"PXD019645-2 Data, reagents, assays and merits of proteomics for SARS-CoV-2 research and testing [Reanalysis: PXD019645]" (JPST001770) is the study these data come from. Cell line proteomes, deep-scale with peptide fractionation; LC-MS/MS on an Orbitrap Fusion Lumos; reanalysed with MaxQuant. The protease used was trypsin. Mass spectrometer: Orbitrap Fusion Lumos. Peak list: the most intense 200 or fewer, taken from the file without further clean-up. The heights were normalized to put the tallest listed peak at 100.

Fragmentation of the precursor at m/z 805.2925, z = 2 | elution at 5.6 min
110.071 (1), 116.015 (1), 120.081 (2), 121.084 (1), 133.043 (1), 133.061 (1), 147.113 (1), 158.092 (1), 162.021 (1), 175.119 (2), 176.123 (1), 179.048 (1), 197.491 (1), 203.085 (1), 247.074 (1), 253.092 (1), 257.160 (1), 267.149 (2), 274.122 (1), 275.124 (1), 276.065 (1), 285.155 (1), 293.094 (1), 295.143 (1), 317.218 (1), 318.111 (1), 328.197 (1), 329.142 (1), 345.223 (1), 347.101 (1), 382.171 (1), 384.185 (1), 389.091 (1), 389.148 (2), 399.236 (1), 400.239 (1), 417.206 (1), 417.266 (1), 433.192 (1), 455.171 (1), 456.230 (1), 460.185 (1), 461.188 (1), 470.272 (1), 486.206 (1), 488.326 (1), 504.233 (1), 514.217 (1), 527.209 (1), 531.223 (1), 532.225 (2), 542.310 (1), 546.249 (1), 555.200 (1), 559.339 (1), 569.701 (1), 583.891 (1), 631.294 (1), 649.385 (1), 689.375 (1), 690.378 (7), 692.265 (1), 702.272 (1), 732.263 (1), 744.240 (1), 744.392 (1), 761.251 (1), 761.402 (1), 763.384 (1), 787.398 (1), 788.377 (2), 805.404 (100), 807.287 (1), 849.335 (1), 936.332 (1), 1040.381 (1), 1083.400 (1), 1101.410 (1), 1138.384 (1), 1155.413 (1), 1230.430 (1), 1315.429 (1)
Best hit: FFC[Carbamidomethyl]DAAHHDESNC[Carbamidomethyl] (0.99)
Mods: carbamidomethylation on C3 and carbamidomethylation on C13
Monoisotopic mass: 1608.5722 Da
Error: -1.1 ppm
Intensity explained: 7%
Backbone bonds with an ion: 7 of 12
Neutral mass: 1608.570 Da
Order not fixed by the main ion series: A5-H7, H8-D9, E10-S11
Fragment matches:
y(1)+	179.048
y(2)+	293.094
y(6)+	761.251
y(9)+	1040.381
y(10)+	1155.413
y(11)+	1315.429
b(2)+	295.143
b(3)+	455.171
b(7)+	849.335
b(9)+	1101.410
y(2)-NH3+	276.065
y(10)-NH3+	1138.384
y(10)-NH3++	569.701
b(9)-H2O+	1083.400
a(2)+	267.149
internal C[Carbamidomethyl]DA	347.101
internal AHHD	461.188
immonium H	110.071
immonium F	120.081
immonium C(cam)	133.043
immonium F 13C	121.084